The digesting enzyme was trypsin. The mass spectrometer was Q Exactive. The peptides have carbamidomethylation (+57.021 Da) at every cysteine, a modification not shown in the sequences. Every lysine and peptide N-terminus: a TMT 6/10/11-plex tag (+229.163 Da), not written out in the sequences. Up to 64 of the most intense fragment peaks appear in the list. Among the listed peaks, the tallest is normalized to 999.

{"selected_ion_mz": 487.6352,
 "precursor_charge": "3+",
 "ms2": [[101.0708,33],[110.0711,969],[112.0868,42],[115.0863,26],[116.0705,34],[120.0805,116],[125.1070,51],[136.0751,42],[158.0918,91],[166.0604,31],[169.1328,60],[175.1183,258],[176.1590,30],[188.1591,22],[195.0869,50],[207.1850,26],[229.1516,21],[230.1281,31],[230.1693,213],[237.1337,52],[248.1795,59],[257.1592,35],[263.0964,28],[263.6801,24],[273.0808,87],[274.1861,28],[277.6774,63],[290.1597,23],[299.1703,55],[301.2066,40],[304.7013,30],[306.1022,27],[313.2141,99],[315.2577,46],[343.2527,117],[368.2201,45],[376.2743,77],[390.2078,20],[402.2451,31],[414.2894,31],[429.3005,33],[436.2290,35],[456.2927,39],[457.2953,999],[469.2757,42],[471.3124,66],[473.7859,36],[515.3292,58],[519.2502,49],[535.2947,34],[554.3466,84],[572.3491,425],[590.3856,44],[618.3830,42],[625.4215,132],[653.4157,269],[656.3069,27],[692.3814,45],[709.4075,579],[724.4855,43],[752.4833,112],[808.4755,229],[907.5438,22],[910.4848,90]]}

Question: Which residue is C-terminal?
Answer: Arginine, R.

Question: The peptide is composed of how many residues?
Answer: A total of 11 residues.

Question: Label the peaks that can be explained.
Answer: 101.0708 Imm-Q, 110.0711 Imm-H, 112.0868 Imm-R-NH3, 158.0918 y1-NH3, 175.1183 y1, 195.0869 internal HG, 230.1693 tag ion, 237.1337 internal VH, 257.1592 y2-NH3, 274.1861 y2, 299.1703 internal GLQ, 315.2577 a1, 343.2527 b1, 402.2451 y3, 429.3005 a2, 436.2290 internal HGLQ, 457.2953 b2, 473.7859 b7++, 515.3292 y4, 554.3466 b3, 572.3491 y5, 625.4215 a4, 653.4157 b4, 692.3814 y6-NH3, 709.4075 y6, 724.4855 a5, 752.4833 b5, 808.4755 y7, 907.5438 y8

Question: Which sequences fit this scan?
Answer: LNPVVHGLQVR
Conf.: near certain

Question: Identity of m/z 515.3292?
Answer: m/z 515.3292 is labelled y4, which refers to the last 4 residues (LQVR), charge 1+.

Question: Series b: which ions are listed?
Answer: b1, b2, b3, b4, b5 and b7.

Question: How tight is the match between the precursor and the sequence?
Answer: The calculated value is m/z 487.6348, and the resulting error is +0.8 ppm.

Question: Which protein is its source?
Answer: Carboxylic ester hydrolase (NEMVEDRAFT_v1g87444, A7RN68), residues 22 to 32.